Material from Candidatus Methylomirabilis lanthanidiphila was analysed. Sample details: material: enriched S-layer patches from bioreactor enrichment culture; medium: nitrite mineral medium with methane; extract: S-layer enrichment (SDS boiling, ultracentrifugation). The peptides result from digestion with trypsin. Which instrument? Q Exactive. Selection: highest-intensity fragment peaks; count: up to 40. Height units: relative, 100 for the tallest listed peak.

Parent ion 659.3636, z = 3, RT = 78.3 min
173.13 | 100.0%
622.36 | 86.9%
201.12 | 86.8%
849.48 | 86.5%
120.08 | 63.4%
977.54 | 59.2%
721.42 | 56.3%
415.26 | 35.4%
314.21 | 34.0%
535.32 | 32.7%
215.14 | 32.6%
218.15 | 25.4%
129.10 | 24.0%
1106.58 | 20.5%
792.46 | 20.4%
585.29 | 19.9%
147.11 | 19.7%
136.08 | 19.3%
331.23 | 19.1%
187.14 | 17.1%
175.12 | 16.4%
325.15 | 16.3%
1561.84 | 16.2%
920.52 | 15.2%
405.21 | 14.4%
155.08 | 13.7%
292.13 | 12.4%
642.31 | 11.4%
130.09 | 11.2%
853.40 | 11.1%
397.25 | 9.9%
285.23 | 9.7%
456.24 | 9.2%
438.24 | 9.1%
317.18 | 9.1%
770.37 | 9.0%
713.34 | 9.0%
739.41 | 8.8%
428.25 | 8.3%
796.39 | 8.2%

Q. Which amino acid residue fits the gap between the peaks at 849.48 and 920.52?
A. The distance between the peaks is 71.04, which fits the residue mass of alanine (A), 71.04.

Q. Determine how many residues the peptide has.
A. Number of residues: 21.

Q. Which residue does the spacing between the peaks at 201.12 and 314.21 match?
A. Measured gap 113.09 versus residue mass 113.08: a match to leucine or isoleucine (L/I).

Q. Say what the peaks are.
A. y1-18 = 129.10, y1-17 = 130.09, y1 = 147.11, int PG = 155.08, a2 = 173.13, int LT-28 = 187.14, b2 = 201.12, int LT = 215.14, y2 = 218.15, int SGF = 292.13, b3 = 314.21, y3 = 331.23, b4-18 = 397.25, int SGFL = 405.21, b4 = 415.26, int PGSTL = 456.24, y5 = 535.32, int PGSTLE = 585.29, y6 = 622.36, y7 = 721.42, b8-18 = 739.41, y8 = 792.46, y9 = 849.48, y10 = 920.52, y11 = 977.54, y12 = 1106.58

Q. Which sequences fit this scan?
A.
#1 SLLTPGSTLEGAGAVSGFLAK | 99%

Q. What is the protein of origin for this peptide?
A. IPTL-CTERM protein sorting domain-containing protein (MELA_00855, A0A564ZIL9), residues 215 to 235.

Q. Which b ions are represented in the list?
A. b2, b3 and b4.